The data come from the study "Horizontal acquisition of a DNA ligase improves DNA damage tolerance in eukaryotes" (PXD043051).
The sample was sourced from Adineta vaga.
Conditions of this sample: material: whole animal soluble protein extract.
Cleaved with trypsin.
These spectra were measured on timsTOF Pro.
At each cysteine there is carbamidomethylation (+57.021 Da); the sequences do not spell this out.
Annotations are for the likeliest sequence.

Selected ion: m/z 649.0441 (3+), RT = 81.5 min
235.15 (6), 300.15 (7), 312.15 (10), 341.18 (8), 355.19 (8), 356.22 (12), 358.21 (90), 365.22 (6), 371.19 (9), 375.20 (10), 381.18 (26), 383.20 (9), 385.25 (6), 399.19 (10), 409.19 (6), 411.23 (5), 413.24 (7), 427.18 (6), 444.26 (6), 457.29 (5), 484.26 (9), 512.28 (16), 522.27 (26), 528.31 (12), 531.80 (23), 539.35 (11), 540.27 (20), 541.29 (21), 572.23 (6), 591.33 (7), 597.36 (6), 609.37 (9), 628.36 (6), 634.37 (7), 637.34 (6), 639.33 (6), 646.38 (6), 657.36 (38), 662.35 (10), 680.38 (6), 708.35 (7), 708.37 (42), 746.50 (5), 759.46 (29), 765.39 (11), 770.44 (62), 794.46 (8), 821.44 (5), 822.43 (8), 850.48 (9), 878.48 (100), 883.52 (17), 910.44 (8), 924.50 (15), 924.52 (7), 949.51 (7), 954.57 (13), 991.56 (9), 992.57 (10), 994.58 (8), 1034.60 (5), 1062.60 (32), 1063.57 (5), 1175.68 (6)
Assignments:
341.18 y3-NH3+
356.22 internal ILE
358.21 y3+
409.19 b4-H2O+
411.23 b8++
413.24 internal LEAV
512.28 a5+
522.27 b5-H2O+
528.31 y5+
531.80 b11++
540.27 b5+
637.34 b6+
646.38 y13-NH3++
657.36 y6+
680.38 a7+
708.37 b7+
770.44 y7+
794.46 b16++
821.44 b8+
850.48 a9+
878.48 b9+
883.52 y8+
954.57 y9+
991.56 b10+
1034.60 a11+
1062.60 b11+
1175.68 b12+
Match: STHTLPAIGLAILEAVPNK - confident
Mods: none; Molecular formula: C88H149N23O26; Bonds covered: 11 of 18; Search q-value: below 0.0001; Neutral mass: 1944.110 Da